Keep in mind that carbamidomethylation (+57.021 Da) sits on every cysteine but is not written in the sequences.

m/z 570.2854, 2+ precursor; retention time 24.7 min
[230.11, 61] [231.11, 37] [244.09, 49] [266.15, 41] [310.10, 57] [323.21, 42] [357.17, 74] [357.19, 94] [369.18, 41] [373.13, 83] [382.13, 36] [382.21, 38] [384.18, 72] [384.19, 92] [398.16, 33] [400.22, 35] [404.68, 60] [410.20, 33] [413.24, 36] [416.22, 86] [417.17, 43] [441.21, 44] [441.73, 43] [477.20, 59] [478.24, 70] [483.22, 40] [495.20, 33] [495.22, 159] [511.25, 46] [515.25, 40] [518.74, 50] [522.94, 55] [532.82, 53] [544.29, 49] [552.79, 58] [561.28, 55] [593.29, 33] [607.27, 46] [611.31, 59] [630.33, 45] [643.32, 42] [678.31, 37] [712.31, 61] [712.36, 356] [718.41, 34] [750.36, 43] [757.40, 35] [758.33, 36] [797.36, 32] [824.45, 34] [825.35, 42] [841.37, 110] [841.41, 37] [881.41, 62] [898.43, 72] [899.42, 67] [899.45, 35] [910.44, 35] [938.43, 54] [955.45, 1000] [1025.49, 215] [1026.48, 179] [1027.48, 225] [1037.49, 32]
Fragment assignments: y3 +DHL at 384.19 | y5 +VQ at 611.31 | y6 +T at 712.36 | y7 +E at 841.41 | y8 +G at 898.43 | y9 +G at 955.45 | y9++ at 478.24 | y10 +A at 1026.48 | y4-NH3 at 495.22 | y8-NH3 at 881.41 | y8-NH3++ at 441.21 | y9-NH3 at 938.43 | b5-H2O at 410.20 | b6-H2O at 511.25 | precursor-H2O++ at 561.28 | y10 M+1 at 1027.48
Assignment: LAGGETVQDHL (99%)
Formula: C48H78N14O18

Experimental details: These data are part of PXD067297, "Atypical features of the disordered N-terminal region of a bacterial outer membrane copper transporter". The sample analysed here came from Caulobacter vibrioides NA1000. Experimental condition: strain: NA1000; medium: PYE. Digestion: trypsin. Instrument for these spectra: timsTOF Pro.